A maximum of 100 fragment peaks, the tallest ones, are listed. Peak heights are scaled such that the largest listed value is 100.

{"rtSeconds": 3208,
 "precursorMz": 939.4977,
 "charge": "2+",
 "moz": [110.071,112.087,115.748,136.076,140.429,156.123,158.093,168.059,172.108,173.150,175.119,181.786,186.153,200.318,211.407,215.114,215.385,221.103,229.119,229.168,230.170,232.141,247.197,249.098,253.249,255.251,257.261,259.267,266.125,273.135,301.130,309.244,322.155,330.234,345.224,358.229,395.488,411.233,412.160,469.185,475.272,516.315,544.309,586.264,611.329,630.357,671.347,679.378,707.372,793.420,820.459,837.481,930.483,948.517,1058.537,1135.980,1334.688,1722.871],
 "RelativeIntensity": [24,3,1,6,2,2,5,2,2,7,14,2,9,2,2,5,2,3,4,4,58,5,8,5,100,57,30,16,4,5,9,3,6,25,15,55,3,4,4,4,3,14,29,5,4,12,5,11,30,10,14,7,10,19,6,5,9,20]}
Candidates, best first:
* [TMT6plex]-QWYLQHYGVEIGR [secure, 99%]
Modifications: a TMT 6/10/11-plex tag on the N-terminus
Precursor error: +1.1 ppm
Matched intensity: 55%
Backbone bonds with an ion: 10 of 12
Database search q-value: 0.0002
Protein's organism: Pisum sativum
Peaks accounted for: tag ion 230.170, b1 358.229, b3 707.372, b2 544.309, a1 330.234, immonium H 110.071, b5 948.517, y3 345.224, y1 175.119, a2 516.315, b4 820.459, y6 630.357, a3 679.378, y8 930.483, y7 793.420, internal-HY 301.130, y11 1334.688, y9 1058.537, immonium Y 136.076, internal-HY-CO 273.135, y2 232.141, y2-NH3 215.114, y1-NH3 158.093, internal-VE 229.119, internal-QH 266.125, immonium R-NH3 112.087

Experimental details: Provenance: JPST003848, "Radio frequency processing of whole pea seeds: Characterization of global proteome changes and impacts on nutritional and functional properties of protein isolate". The sample originates from Lathyrus oleraceus subsp. oleraceus. Conditions of this sample: material: seed protein isolate. Digestion enzyme: trypsin. Spectra from Q Exactive.